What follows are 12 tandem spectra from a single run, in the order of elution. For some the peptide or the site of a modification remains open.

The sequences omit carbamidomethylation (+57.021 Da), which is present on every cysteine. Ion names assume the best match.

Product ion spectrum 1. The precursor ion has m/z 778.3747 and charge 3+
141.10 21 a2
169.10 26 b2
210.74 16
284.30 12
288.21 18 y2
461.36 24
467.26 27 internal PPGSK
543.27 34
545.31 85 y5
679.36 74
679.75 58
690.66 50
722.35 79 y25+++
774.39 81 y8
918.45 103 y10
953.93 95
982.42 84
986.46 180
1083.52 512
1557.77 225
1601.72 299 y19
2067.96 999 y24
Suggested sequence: APPPPGSKPGSGSGPGSGSGGDGAEIR
Assignment confidence: 0.60
Neutral mass: 2332.102 Da

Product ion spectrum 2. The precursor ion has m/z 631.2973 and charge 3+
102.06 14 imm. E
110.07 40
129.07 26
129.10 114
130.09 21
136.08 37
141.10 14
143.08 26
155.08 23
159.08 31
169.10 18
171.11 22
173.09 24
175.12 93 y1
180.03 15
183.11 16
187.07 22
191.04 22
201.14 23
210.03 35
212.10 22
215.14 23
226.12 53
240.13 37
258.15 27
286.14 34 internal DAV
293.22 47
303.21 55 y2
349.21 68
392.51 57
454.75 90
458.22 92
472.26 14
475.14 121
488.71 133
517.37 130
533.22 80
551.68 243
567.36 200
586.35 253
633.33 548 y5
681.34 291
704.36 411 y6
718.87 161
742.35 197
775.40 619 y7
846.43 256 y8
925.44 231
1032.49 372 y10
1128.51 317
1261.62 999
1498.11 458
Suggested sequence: MDKAEDAVDAAAASNEKR
Assignment confidence: 0.90
Protein: Fungal lipase-type domain-containing protein (CHLRE_09g390615v5, A0A2K3DE56)
Neutral mass: 1890.870 Da

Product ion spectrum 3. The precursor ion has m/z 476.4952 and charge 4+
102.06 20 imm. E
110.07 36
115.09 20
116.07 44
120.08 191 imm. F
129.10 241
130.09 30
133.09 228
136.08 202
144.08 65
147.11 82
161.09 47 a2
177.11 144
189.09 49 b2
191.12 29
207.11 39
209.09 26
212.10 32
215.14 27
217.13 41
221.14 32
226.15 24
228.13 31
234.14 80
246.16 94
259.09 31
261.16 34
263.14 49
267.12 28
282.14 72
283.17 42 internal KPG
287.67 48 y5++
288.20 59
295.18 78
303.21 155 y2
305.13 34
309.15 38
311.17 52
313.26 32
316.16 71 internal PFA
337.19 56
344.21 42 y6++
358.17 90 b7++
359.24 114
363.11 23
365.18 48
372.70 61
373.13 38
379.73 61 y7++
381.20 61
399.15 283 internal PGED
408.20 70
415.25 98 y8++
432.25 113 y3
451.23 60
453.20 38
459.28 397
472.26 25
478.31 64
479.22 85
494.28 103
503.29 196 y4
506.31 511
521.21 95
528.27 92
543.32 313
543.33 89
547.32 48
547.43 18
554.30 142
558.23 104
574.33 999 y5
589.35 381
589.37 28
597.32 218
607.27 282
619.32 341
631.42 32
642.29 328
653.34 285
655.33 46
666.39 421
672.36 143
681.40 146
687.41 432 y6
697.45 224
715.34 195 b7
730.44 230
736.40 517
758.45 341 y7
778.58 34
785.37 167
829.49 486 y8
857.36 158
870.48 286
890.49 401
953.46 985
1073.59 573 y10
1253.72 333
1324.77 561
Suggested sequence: STDKPGEDPFAALAAEKR
Assignment confidence: 0.99
Protein: Ribosome biogenesis regulatory protein (CHLRE_01g020950v5, A0A2K3E650)
Neutral mass: 1901.952 Da

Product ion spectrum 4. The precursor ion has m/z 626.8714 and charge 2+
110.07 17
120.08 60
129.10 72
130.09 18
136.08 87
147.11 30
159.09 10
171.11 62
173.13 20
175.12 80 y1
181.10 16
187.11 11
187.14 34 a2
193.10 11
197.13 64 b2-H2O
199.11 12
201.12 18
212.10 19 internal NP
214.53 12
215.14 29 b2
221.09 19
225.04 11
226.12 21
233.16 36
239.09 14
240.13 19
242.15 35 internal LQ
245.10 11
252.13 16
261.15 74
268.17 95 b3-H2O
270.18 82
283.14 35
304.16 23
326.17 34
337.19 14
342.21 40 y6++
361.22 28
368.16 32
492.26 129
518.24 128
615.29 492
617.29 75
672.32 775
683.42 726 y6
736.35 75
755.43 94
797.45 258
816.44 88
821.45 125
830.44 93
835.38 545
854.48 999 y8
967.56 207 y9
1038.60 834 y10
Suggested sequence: ITALGNPGLLQR
Assignment confidence: 0.90
Protein: proline dehydrogenase (CHLRE_16g648350v5, A0A2K3CSN7)
Neutral mass: 1251.728 Da
Probably co-isolated: GVLFYGPPGCGK/2 at m/z 626.31, with 147.11 is y1, 270.18 is b3, 518.24 is y5, 615.29 is y6, 835.38 is y8

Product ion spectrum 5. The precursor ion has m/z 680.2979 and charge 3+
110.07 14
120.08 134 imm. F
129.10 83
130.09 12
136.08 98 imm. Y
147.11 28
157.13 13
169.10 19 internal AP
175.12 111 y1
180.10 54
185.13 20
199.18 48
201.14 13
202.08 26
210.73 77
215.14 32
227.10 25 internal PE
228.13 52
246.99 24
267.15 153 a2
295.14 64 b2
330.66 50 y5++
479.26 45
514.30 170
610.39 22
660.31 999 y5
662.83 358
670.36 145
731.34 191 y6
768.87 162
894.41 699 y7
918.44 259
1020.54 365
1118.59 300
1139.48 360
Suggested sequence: FFDDKFCGQYAPECVR
Assignment confidence: 0.90
Protein: Dynamin-related GTPase (CHLRE_02g079550v5, A0A2K3E0G2)
Neutral mass: 2037.872 Da

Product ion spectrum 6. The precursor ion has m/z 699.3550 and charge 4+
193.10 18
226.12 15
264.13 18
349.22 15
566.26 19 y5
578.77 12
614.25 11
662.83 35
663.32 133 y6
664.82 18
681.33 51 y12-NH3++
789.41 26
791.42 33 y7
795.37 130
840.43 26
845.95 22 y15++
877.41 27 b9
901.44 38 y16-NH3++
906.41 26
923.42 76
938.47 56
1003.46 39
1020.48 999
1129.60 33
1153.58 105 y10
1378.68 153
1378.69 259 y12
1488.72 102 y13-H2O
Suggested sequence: SINM[+15.9949]GTLSGVQLAQPQTNFKPYGGNR
Assignment confidence: 0.90
Protein: Uncharacterized protein (CHLRE_12g498250v5, A8JGK1)
Neutral mass: 2793.391 Da

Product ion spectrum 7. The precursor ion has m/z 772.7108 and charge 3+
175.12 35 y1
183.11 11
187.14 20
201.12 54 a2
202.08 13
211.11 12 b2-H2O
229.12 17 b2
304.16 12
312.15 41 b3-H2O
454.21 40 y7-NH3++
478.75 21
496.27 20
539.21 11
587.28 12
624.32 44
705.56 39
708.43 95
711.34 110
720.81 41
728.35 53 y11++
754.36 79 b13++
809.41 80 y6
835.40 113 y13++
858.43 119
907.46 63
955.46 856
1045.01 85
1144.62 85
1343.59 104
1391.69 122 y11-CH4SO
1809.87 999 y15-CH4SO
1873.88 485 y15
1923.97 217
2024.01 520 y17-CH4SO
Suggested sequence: EVTLGFVDLM[+15.9949]RDDYVEKDR
Assignment confidence: 0.90
Protein: Ribulose bisphosphate carboxylase large chain (rbcL, P00877)
Neutral mass: 2315.111 Da

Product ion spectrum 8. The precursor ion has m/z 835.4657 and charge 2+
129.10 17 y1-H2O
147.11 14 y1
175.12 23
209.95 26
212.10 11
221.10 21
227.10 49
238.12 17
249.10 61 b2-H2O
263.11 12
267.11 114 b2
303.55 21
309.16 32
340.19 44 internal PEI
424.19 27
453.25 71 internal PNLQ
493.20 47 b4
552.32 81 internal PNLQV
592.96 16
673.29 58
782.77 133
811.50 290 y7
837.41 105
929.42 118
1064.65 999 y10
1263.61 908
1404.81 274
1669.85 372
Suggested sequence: EHPEIPGVPNLQVIK
Assignment confidence: 0.90
Protein: Plectin/eS10 N-terminal domain-containing protein (CHLRE_09g411100v5, A8J4Q3)
Neutral mass: 1668.917 Da

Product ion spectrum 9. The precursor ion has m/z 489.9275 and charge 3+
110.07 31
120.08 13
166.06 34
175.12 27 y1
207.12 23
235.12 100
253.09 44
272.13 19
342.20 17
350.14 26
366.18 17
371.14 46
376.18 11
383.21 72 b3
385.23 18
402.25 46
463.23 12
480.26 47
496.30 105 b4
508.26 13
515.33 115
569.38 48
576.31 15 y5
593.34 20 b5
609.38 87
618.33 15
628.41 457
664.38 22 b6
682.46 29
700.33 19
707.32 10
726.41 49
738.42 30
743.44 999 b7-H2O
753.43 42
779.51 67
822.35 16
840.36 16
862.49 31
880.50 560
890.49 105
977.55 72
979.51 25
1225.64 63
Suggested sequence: WVPLPAPMMGRGR
Assignment confidence: 0.70
Neutral mass: 1466.761 Da

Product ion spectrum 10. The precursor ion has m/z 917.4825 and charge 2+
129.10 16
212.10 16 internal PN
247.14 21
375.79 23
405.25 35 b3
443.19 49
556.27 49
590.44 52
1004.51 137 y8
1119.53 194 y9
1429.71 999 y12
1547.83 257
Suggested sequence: KLYPNVDFYSGLVYR
Assignment confidence: 0.60
Neutral mass: 1832.950 Da

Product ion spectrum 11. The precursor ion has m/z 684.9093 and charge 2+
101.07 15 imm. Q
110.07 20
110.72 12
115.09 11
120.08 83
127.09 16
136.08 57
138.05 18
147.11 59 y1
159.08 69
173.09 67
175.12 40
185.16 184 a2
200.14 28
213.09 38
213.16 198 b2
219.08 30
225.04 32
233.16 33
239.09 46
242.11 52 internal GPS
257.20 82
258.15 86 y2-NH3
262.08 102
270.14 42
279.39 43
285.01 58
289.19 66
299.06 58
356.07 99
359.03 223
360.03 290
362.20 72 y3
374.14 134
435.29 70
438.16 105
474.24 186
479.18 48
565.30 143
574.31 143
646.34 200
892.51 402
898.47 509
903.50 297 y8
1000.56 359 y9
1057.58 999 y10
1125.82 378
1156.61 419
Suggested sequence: LVVGPSLDLLSQK
Assignment confidence: 0.99
Protein: Uncharacterized protein (CHLRE_16g685400v5, A8ISA5)
Neutral mass: 1367.804 Da

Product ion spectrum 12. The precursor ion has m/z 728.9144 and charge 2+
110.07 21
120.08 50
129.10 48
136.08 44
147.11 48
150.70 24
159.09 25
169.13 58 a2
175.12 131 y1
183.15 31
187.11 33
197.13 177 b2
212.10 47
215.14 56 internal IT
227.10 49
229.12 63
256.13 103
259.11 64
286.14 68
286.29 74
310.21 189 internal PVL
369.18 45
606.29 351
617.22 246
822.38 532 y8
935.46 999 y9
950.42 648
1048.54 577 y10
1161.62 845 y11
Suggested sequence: VPVLLITDSMAAAR
Assignment confidence: 0.90
Protein: Pyruvate kinase (CHLRE_03g144847v5, A0A2K3DV78)
Neutral mass: 1455.814 Da

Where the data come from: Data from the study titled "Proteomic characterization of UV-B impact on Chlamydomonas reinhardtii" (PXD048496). Biological source: Chlamydomonas reinhardtii. Cells disrupted with glass beads; membrane-enriched pellet solubilized in SDS/Laemmli, stacked in NuPAGE gel, in-gel trypsin digestion; nanoLC-MS/MS on a C18 column with 120-min gradient, Q Exactive HF, label-free. The sample: material: cells, membrane-enriched pellet; treatment: control (UV-B blocked); time: 16 h; medium: High Salt Medium. Digested with trypsin. Run on Q Exactive HF.